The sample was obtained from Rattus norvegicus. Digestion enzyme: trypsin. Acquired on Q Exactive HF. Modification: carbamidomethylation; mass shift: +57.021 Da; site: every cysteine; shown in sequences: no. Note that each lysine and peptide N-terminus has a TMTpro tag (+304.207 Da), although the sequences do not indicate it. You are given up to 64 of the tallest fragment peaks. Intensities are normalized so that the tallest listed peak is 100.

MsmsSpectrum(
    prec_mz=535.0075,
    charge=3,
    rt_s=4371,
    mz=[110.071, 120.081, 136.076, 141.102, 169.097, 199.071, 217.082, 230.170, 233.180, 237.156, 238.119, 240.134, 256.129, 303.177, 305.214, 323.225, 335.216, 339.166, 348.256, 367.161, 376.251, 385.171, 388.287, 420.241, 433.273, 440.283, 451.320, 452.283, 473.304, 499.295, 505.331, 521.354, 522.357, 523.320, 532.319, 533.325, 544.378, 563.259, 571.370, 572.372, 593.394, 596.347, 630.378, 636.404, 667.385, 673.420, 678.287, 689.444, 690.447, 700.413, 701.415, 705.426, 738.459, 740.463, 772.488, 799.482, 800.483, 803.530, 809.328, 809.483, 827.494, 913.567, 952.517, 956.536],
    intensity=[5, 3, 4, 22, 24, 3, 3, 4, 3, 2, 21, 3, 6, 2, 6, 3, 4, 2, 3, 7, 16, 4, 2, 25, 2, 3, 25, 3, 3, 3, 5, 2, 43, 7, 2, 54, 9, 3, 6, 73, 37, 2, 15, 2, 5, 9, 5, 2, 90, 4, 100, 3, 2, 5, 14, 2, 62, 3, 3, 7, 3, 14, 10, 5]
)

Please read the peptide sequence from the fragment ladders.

The precursor at m/z 535.0075, charge 3+, has a neutral mass of 1602.001 Da.

y-ion ladder, read starting at the C-terminus, from H2O plus a proton (19.018):
y1 451.320: +432.302 = K(+304.21)
y2 522.357: +71.037 = A
y3 593.394: +71.037 = A
y4 690.447: +97.053 = P
y5 803.530: +113.083 = L/I
From the end of the y ladder to the whole peptide (MH+): 799.48 = a gap that this step does not resolve

b ladder, starting at 1.007 for a proton, read from the N-terminus:
b1 420.241: +419.234 = D with the terminal +304.21
b2 533.325: +113.084 = L/I
b3 630.378: +97.053 = P
b4 701.415: +71.037 = A
b5 800.483: +99.068 = V
b6 913.567: +113.084 = L/I

DIPAVLPAAK is the matched peptide, and its calculated mass is 1602.000 Da. The mass differences alone cannot distinguish L from I.

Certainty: 99%
Interpreted peaks: 701.415: b4, 690.447: y4, 800.483: b5, 533.325: b2, 522.357: y2, 593.394: y3, 451.320: y1, 420.241: b1, 169.097: int(PA), 141.102: int(PA-CO), 630.378: b3, 772.488: a5, 913.567: b6, 673.420: y4-NH3, 305.214: intact tag, 505.331: a2, 240.134: int(PAA), 803.530: y5